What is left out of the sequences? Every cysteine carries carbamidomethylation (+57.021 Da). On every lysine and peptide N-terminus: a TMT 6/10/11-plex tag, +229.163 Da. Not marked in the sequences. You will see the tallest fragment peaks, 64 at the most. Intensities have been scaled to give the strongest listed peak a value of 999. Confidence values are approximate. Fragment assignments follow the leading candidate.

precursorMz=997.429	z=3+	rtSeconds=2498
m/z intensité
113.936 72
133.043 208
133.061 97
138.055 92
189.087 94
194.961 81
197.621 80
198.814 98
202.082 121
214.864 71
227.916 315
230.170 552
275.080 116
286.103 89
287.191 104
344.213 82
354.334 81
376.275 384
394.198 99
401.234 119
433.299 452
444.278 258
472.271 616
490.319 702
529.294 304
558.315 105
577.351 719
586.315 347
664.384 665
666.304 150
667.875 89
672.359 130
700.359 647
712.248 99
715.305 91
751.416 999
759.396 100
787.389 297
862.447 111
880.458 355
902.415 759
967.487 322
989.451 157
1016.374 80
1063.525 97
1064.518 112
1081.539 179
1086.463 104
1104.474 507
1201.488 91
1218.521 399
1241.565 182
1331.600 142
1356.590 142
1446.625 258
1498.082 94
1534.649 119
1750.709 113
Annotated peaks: 376.275: y1 +K | 433.299: y2 +G | 490.319: y3 +G | 577.351: y4 +S | 664.384: y5 +S | 751.416: y6 +S | 880.458: y7 +E | 967.487: y8 +S | 1081.539: y9 +N | 1241.565: y10 +C | 1356.590: y11 +D | 287.191: b1 +G | 344.213: b2 +G | 401.234: b3 +G | 472.271: b4 +A | 529.294: b5 +G | 586.315: b6 +G | 700.359: b7 +N | 787.389: b8 +S | 902.415: b9 +D | 989.451: b10 +S | 1104.474: b11 +D | 1218.521: b12 +N | 1331.600: b13 +L | 1446.625: b14 +D | 862.447: y7-H2O | 1063.525: y9-H2O | 1086.463: b11-H2O | 1201.488: b12-NH3 | 444.278: a4 | 672.359: a7 | 759.396: a8 | 189.087: int ST | 202.082: int NS | 275.080: int CN | 133.043: imm(C(cam)) | 230.170: cleaved tag
Assignment: GGGAGGNSDSDNLDSTDCNSESSSGGK (90%)
Modifications: only the fixed ones | Elemental formula: C108[13C]8H186N34[15N]2O54S | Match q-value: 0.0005 | Protein's organism: Homo sapiens | Observed mass: 2989.265 Da | Order taken from the database: S15-T16

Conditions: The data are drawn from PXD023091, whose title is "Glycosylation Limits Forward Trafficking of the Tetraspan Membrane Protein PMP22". The specimen is from Homo sapiens. The study asks how N-glycosylation and ER quality control factors limit plasma membrane trafficking of PMP22 and its Charcot-Marie-Tooth disease variants. Myc-tagged wild type, glycosylation-deficient N41Q and unstable L16P PMP22 were expressed in HEK293 cells and co-immunoprecipitated with anti-myc beads; interacting proteins were quantified by TMT 6-plex against mock (untagged) controls. The sample: strain: HEK293; material: cell lysate; treatment: anti-myc co-immunoprecipitation (PMP22 bait); extract: anti-myc immunoprecipitate; method: TMT 6-plex, MudPIT LC-MS/MS. The sample was digested using trypsin. Fragmentation technique: HCD.